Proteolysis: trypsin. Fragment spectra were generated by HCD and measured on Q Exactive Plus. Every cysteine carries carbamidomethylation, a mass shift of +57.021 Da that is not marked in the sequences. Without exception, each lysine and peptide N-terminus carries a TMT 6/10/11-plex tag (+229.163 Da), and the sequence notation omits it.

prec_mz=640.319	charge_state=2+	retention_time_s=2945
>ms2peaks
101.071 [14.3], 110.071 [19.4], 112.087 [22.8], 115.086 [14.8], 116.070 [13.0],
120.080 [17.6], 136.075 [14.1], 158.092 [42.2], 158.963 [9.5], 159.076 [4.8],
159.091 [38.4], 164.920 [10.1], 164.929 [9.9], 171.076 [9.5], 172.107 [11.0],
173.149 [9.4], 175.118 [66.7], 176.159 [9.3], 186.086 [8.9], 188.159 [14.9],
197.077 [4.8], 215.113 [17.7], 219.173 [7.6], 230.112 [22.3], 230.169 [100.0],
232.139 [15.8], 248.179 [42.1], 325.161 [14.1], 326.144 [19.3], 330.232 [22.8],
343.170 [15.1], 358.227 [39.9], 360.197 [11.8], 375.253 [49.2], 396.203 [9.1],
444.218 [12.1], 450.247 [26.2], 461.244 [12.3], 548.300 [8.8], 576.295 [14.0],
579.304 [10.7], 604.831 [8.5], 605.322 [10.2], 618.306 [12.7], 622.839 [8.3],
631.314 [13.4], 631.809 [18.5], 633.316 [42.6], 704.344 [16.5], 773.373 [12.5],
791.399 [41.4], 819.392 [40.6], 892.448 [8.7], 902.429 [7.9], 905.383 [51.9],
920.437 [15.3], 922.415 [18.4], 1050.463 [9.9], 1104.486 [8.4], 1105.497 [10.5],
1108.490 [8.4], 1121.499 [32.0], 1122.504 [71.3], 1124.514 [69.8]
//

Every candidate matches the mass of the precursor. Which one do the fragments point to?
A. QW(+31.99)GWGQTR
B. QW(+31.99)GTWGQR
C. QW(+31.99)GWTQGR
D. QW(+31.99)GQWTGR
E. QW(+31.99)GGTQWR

C, that is, QW(+31.99)GWTQGR.

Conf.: 0.90
Marked peaks:
tag ion	230.169
y_1	175.118
y_7-NH3	905.383
b_3	633.316
y_1-NH3	158.092
a_4	791.399
b_4	819.392
b_1	358.227
immonium W	159.091
a_1	330.232
immonium R-NH3	112.087
int TQ	230.112
p-NH3++	631.809
y_7	922.415
y_2-NH3	215.113
y_6	704.344
y_2	232.139
b_5	920.437
y_3-NH3	343.170
immonium Q	101.071
b_2	576.295
p-H2O++	631.314
y_4	461.244
y_4-NH3	444.218
y_3	360.197
a_3	605.322
int QG	186.086
a_2	548.300
a_5	892.448
b_5-H2O	902.429